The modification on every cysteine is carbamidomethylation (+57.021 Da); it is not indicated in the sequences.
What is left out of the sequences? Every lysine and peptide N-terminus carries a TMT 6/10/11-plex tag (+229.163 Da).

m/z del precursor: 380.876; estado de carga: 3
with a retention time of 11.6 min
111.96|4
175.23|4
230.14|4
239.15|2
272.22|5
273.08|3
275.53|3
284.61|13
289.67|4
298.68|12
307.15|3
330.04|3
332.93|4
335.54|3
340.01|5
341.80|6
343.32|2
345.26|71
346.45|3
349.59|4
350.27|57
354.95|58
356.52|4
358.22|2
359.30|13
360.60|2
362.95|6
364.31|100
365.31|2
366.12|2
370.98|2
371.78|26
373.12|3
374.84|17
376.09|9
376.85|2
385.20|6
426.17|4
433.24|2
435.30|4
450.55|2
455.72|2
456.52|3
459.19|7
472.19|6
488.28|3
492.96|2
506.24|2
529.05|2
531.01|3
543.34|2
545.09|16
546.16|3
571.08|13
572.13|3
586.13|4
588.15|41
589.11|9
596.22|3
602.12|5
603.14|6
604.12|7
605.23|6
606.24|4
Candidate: AASHCLPR
Reliability: almost certain
Modified residues: only the fixed ones | Formula: C45[13C]4H82N15[15N]O13S | Theoretical neutral mass: 1139.6073 Da | Matched intensity: 10% | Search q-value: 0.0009 | Source protein: P2X purinoceptor 4 (P2rx4, Q9JJX6) | Residues: 266-273 | Neutral mass: 1139.606 Da | Order not shown by the fragments: A1-S3, C5-L6, P7-R8
Peak identities: 272.22 is y2, 545.09 is y4, 459.19 is b3, 596.22 is b4, 298.68 is b4(2+), 374.84 is precursor-18(3+), 546.16 is y4 M+1

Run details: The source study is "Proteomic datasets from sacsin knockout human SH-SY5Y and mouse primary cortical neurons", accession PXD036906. Sample source (organism): Mus musculus. Digested with trypsin. Fragmentation type: CID. Fragments were measured at unit resolution, so match them within 0.5 m/z.